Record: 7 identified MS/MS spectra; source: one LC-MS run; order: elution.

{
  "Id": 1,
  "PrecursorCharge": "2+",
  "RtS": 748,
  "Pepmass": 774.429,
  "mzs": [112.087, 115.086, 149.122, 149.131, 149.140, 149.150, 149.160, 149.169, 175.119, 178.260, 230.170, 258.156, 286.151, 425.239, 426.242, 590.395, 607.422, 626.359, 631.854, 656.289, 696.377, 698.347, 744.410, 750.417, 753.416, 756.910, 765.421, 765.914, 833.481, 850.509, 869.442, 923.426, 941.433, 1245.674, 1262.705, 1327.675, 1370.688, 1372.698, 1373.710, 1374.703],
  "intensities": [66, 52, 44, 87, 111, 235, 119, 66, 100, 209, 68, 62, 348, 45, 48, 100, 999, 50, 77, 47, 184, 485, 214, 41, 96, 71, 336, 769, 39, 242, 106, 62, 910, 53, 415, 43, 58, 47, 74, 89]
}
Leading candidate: (ac)-SRPLSDQDK(tmtpro)R
Posterior probability: 90%
Intensity explained: 70%
From protein: Glycogen phosphorylase, muscle form (Pygm, Q9WUB3)
Protein positions: 2-11
Explained peaks: 112.087 Imm-R-17, 175.119 y1, 258.156 a2, 286.151 b2, 590.395 y2-17, 607.422 y2, 631.854 y8^2+, 656.289 int(PLSDQD), 698.347 b6, 765.421 p-18^2+, 765.914 p-17^2+, 833.481 y4-17, 850.509 y4, 923.426 b8-18, 941.433 b8, 1245.674 y8-17, 1262.705 y8

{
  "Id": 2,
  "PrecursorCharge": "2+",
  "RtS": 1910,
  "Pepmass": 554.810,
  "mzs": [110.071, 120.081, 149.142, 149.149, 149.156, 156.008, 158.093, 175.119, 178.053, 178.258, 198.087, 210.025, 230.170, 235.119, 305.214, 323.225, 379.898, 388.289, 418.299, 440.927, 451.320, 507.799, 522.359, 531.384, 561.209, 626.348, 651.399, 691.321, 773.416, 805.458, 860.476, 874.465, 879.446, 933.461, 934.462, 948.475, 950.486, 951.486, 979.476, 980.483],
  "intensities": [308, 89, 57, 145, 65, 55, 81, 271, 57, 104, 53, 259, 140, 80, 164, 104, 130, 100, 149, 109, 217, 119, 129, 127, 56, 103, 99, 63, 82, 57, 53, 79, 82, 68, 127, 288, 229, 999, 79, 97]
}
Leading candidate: (tmtpro)-LLC(cam)GGER
Posterior probability: 90%
Intensity explained: 17%
From protein: Aldehyde dehydrogenase X, mitochondrial (Aldh1b1, Q9CZS1)
Protein positions: 386-392
Explained peaks: 158.093 y1-17, 175.119 y1, 305.214 whole tag, 418.299 b1, 531.384 b2, 561.209 y5-17, 691.321 y6, 805.458 b5

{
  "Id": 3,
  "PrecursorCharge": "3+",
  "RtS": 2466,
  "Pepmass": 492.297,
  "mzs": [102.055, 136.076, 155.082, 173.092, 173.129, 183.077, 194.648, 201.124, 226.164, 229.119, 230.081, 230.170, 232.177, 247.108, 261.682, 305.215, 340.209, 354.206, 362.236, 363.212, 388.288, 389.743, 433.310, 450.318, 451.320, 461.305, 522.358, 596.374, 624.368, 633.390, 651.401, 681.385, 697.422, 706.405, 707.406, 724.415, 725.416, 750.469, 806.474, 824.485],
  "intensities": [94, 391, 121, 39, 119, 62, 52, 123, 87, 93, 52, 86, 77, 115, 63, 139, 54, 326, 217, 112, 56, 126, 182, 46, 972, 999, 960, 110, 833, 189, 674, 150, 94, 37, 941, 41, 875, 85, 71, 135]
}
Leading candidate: (tmtpro)-GVYTVEAK(tmtpro)
Posterior probability: 99%
Intensity explained: 84%
From protein: Titin (Ttn, A2ASS6)
Protein positions: 29816-29823
Explained peaks: 102.055 Imm-E, 136.076 Imm-Y, 173.129 int(TV-28), 201.124 int(TV), 226.164 y1^2+, 229.119 int(VE), 261.682 y2^2+, 305.215 whole tag, 362.236 b1, 433.310 a2, 451.320 y1, 461.305 b2, 522.358 y2, 596.374 a3, 624.368 b3, 633.390 y3-18, 651.401 y3, 697.422 a4, 707.406 b4-18, 725.416 b4, 750.469 y4, 806.474 b5-18, 824.485 b5

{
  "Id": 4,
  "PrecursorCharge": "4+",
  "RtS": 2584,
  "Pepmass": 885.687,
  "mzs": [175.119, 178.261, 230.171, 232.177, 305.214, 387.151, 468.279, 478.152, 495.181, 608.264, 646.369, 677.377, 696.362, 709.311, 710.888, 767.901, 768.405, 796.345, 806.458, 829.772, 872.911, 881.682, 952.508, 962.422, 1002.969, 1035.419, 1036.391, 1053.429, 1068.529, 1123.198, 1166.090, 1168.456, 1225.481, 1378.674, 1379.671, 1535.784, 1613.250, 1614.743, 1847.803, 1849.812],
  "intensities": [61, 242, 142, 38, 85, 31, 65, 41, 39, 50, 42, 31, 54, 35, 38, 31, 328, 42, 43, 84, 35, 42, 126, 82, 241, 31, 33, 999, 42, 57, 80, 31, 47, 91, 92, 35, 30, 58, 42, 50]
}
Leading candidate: (tmtpro)-YNNYK(tmtpro)EDPYSK(tmtpro)GDPC(cam)STIC(cam)C(cam)R
Posterior probability: 99%
Intensity explained: 67%
From protein: Phospholipase B-like 1 (Plbd1, Q8VCI0)
Protein positions: 457-477
Explained peaks: 175.119 y1, 305.214 whole tag, 468.279 b1, 478.152 y3-17, 495.181 y3, 608.264 y4, 646.369 b5^2+, 677.377 int(K(tmtpro)ED), 696.362 b3, 709.311 y5, 710.888 b6^2+, 768.405 b7^2+, 796.345 y6, 829.772 b13^3+, 872.911 y12^2+, 952.508 int(PYSK(tmtpro)GD), 1002.969 y14^2+, 1035.419 y8-18, 1036.391 y8-17, 1053.429 y8, 1168.456 y9, 1225.481 y10

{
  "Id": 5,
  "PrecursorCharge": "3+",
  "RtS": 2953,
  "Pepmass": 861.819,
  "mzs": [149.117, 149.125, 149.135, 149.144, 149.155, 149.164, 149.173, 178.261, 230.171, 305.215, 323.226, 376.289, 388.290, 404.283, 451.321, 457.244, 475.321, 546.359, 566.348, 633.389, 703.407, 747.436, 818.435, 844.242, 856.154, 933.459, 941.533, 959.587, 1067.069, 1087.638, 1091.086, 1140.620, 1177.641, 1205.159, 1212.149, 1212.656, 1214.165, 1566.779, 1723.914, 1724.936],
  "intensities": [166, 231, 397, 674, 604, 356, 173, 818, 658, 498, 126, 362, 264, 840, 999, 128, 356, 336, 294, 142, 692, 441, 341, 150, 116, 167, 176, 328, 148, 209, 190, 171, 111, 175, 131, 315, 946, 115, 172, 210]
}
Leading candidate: (tmtpro)-VAASNIVQMK(tmtpro)DDHDK(tmtpro)
Posterior probability: 99%
Intensity explained: 45%
From protein: Proteasome subunit beta type-2 (Psmb2, Q9R1P3)
Protein positions: 20-34
Explained peaks: 305.215 whole tag, 376.289 a1, 404.283 b1, 451.321 y1, 475.321 b2, 546.359 b3, 566.348 y2, 633.389 b4, 703.407 y3, 747.436 b5, 818.435 y4, 933.459 y5, 959.587 b7, 1067.069 b14^2+, 1087.638 b8

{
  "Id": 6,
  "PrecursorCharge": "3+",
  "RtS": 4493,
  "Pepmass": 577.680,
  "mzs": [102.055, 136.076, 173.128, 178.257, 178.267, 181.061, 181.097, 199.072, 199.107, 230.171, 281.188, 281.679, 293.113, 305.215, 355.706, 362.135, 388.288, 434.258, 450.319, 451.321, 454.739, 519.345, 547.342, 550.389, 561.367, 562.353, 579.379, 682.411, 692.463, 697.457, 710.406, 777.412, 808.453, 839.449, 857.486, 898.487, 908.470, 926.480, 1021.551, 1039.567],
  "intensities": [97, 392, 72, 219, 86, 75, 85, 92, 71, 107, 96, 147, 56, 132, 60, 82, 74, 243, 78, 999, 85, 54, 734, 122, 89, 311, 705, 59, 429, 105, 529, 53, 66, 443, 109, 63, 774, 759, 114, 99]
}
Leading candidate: (tmtpro)-ELYESILQK(tmtpro)
Posterior probability: 99%
Intensity explained: 81%
From protein: Phosphatidate cytidylyltransferase, mitochondrial (Tamm41, Q3TUH1)
Protein positions: 214-222
Explained peaks: 102.055 Imm-E, 136.076 Imm-Y, 281.679 y2-17^2+, 293.113 int(YE), 305.215 whole tag, 434.258 b1, 451.321 y1, 519.345 a2, 547.342 b2, 561.367 y2-18, 562.353 y2-17, 579.379 y2, 682.411 a3, 692.463 y3, 710.406 b3, 839.449 b4, 898.487 a5, 908.470 b5-18, 926.480 b5, 1021.551 b6-18, 1039.567 b6

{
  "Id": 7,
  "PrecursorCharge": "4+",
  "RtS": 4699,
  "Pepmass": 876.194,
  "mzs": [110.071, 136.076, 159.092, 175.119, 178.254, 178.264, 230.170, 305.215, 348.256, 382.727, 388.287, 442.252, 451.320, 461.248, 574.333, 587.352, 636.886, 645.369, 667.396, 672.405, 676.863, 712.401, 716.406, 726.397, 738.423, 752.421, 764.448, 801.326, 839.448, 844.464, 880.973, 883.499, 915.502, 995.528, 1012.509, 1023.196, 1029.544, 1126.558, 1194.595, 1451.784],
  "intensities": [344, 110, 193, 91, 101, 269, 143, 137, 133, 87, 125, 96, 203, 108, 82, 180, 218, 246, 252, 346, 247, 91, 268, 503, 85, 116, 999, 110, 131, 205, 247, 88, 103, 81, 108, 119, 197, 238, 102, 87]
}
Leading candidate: (tmtpro)-YEC(cam)YK(tmtpro)VPEWC(cam)LDYWHPSEK(tmtpro)
Posterior probability: 90%
Intensity explained: 52%
From protein: NADH dehydrogenase [ubiquinone] 1 beta subcomplex subunit 9 (Ndufb9, Q9CQJ8)
Protein positions: 94-112
Explained peaks: 110.071 Imm-H, 136.076 Imm-Y, 159.092 Imm-W, 305.215 whole tag, 382.727 y4^2+, 442.252 y5-18^2+, 451.320 y1, 667.396 y3, 676.863 b5^2+, 726.397 b6^2+, 764.448 y4, 801.326 int(PEWC(cam)LD), 839.448 b8^2+, 883.499 y5-18, 1012.509 b10^2+, 1126.558 b12^2+, 1451.784 b6

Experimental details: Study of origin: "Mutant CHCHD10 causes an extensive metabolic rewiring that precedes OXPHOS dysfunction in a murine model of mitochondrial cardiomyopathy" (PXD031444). The sample was prepared from Mus musculus. Conditions of this sample: material: heart. enzyme=trypsin. Acquisition: HCD on Orbitrap Fusion Lumos.